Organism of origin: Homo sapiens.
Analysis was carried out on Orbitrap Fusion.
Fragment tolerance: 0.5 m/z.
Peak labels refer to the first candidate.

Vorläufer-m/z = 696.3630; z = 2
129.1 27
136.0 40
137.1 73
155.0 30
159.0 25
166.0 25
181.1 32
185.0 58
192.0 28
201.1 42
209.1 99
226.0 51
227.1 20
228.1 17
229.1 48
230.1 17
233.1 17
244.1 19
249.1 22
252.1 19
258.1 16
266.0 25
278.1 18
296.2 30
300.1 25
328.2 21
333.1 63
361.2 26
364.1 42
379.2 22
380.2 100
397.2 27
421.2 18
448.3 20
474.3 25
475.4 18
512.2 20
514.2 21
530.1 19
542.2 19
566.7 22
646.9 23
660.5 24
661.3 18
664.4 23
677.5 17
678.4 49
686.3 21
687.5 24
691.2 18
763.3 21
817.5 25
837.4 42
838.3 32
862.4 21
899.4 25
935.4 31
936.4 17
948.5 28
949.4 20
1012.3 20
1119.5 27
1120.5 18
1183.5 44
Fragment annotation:
m/z 155.0: y1
m/z 380.2: y3
m/z 763.3: y7
m/z 862.4: y8
m/z 1183.5: y11
m/z 209.1: b2
m/z 296.2: b3
m/z 530.1: b5
m/z 686.3: b7
m/z 899.4: b9
m/z 1012.3: b10
m/z 137.1: y1-H2O
m/z 278.1: b3-H2O
m/z 512.2: b5-H2O
m/z 181.1: a2
m/z 687.5: prec-H2O++
Candidate peptides:
1. AHSSM[Oxidation]VGVNLPQK[Label:13C(6)15N(2)] | 99%
Formula: C52[13C]6H98N16[15N]2O19S; Calculated mass: 1390.7118 Da; Precursor mass error: -0.3 ppm; Matched intensity: 32%; Bonds covered: 8 of 12; Source protein: Phosphoglycerate kinase 1 (PGK1, P00558); Organism: Homo sapiens